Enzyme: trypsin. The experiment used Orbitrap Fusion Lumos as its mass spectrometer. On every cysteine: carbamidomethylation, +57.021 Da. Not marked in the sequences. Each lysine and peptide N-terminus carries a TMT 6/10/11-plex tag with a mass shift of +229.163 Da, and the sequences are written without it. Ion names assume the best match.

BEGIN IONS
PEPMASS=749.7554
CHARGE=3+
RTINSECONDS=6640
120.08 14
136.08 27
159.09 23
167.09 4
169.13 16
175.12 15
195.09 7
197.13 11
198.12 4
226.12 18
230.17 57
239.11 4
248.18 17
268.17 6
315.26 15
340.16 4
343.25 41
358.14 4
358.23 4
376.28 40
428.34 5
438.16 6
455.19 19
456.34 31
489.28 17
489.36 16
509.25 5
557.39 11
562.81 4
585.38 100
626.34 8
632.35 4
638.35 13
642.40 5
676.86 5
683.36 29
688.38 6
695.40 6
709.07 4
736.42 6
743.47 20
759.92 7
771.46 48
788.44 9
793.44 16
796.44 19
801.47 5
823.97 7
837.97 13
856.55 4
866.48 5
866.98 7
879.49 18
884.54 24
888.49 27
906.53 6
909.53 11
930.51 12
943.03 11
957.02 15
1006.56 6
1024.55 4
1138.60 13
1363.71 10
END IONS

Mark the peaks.
175.12 y1+, 489.28 y4+, 626.34 y5+, 683.36 y6+, 796.44 y7+, 909.53 y8+, 1024.55 y9+, 1138.60 y10+, 1363.71 y12+, 343.25 b1+, 456.34 b2+, 585.38 b3+, 771.46 b4+, 884.54 b5+, 315.26 a1+, 428.34 a2+, 557.39 a3+, 743.47 a4+, 856.55 a5+, 167.09 internal-GH-CO, 195.09 internal-GH, 198.12 internal-PQ-CO, 226.12 internal-PQ, 340.16 internal-PQN, 358.14 internal-QND, 455.19 internal-PQND, 159.09 immonium W, 230.17 cleaved tag

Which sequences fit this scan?
LIEWLPQNDLLGHSNIR (prob. 0.99)

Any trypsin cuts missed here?
No.

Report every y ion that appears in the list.
y1, y4, y5, y6, y7, y8, y9, y10 and y12.